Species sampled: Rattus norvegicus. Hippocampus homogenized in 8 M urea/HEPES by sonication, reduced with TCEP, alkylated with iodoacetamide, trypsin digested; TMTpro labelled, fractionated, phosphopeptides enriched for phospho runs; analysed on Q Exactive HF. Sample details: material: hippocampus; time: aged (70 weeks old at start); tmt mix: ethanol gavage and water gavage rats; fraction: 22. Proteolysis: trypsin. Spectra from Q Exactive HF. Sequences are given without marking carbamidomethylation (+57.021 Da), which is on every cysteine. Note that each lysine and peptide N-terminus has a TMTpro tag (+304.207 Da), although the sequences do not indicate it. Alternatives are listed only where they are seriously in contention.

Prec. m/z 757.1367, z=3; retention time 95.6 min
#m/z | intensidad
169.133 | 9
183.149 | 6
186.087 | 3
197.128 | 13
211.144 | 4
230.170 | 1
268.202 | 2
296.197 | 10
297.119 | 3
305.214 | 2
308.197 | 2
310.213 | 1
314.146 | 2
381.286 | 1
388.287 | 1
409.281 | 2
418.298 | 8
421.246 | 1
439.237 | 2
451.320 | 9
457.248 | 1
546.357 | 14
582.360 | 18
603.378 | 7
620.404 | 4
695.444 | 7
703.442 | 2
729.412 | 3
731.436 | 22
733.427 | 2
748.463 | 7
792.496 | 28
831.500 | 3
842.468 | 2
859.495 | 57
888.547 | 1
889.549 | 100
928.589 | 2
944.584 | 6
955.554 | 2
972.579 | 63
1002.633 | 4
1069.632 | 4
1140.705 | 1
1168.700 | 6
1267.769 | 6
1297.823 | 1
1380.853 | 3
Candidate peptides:
1) LQGQQLPVVLPPIMK (confident)
Modifications: only the fixed ones; Molecular formula: C93[13C]14H183N21[15N]4O25S; Calculated monoisotopic mass: 2268.3889 Da; Precursor mass error: -0.3 ppm; Explained intensity: 94%; Backbone bonds with an ion: 14 of 14; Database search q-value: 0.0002; Measured neutral mass: 2268.388 Da
Fragment matches: 451.320 is y1, 582.360 is y2, 695.444 is y3, 792.496 is y4, 889.549 is y5, 1002.633 is y6, 1297.823 is y9, 418.298 is b1, 546.357 is b2, 603.378 is b3, 731.436 is b4, 859.495 is b5, 972.579 is b6, 1069.632 is b7, 1168.700 is b8, 1267.769 is b9, 1380.853 is b10, 842.468 is b5-NH3, 955.554 is b6-NH3, 703.442 is a4, 831.500 is a5, 944.584 is a6, 1140.705 is a8, 169.133 is internal PV-CO, 183.149 is internal LP-CO, 186.087 is internal QG, 197.128 is internal PV, 211.144 is internal LP, 296.197 is internal PVV, 308.197 is internal LPP, 310.213 is internal LPV, 314.146 is internal QGQ, 409.281 is internal LPVV, 439.237 is internal PPIM, 305.214 is whole tag